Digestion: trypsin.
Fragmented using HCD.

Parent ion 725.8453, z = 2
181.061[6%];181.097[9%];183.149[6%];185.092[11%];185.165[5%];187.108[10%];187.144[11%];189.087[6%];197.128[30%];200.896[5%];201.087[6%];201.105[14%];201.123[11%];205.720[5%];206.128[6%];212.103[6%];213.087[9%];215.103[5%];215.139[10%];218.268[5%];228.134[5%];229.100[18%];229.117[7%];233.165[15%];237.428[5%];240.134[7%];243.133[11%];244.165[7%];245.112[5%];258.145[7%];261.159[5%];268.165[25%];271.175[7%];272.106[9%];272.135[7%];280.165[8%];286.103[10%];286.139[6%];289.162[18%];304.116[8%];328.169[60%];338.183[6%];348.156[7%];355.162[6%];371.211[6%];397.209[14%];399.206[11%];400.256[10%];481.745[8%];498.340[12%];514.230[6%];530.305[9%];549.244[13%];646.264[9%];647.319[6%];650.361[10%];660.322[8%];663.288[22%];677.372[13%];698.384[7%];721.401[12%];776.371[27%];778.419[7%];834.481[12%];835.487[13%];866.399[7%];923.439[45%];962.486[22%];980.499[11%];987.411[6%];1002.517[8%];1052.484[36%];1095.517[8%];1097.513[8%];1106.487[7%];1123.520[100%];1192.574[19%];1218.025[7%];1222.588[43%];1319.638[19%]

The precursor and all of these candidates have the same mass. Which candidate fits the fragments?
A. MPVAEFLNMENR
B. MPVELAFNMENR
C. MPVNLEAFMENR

A, that is, MPVAEFLNMENR. Tally of matched b and y ions: 13 for A, 9 for B and 8 for C.

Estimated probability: 0.99
Assigned peaks:
  197.128 internal PV
  201.087 internal AE
  201.105 a2
  228.134 internal LN
  229.100 b2
  233.165 internal FL-CO
  261.159 internal FL
  268.165 internal PVA
  272.135 y2-NH3
  289.162 y2
  328.169 b3
  348.156 internal AEF
  371.211 a4
  397.209 internal PVAE
  399.206 b4
  549.244 y4
  646.264 y5-NH3
  660.322 y11^2
  663.288 y5
  776.371 y6
  923.439 y7
  1052.484 y8
  1106.487 y9-NH3
  1123.520 y9
  1222.588 y10
  1319.638 y11